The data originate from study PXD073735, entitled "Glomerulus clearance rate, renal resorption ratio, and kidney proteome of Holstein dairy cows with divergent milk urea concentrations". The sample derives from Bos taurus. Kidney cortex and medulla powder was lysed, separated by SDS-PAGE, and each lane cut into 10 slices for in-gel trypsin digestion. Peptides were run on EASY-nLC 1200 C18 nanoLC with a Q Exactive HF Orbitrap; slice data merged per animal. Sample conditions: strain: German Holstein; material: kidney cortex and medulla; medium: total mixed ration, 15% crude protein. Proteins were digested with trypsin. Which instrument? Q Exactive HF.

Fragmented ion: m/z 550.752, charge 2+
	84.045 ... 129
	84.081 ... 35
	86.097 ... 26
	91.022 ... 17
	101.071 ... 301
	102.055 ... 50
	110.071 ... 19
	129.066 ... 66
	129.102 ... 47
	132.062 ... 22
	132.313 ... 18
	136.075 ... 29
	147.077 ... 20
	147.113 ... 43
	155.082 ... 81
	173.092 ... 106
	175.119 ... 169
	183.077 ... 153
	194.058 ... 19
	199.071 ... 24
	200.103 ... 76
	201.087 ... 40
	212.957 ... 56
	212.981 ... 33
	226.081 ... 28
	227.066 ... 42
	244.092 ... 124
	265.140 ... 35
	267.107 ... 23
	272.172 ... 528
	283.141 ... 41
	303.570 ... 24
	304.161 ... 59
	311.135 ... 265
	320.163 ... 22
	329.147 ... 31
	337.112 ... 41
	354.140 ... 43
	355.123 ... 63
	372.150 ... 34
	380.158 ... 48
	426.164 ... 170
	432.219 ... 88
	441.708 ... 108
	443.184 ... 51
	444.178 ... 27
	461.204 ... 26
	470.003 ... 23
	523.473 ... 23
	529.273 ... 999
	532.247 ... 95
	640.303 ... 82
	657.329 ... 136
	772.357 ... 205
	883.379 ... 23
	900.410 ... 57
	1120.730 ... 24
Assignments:
y1 175.119
y2 304.161
y4 432.219
y5 529.273
y5^2+ 265.140
y6 657.329
y7 772.357
y8 900.410
b2 201.087
b3 329.147
b4 444.178
y6-NH3 640.303
y6-H2O^2+ 320.163
y8-NH3 883.379
y8-H2O^2+ 441.708
b2-H2O 183.077
b3-H2O 311.135
b4-H2O 426.164
a1 102.055
a2 173.092
int GA 129.066
int PG 155.082
int AQ 200.103
int QD 244.092
int QPG 283.141
int QDQ 372.150
int AQDQ 443.184
imm. E-H2O 84.045
imm. Q 101.071
Shortlist:
1. EAQDQPGAER - 99%
Mods: none; Matched intensity: 72%; Bond coverage: 7 of 9; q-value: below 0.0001; Organism: Bos taurus; Measured neutral mass: 1099.489 Da; Order not fixed by the main ion series: E1-A2, G7-A8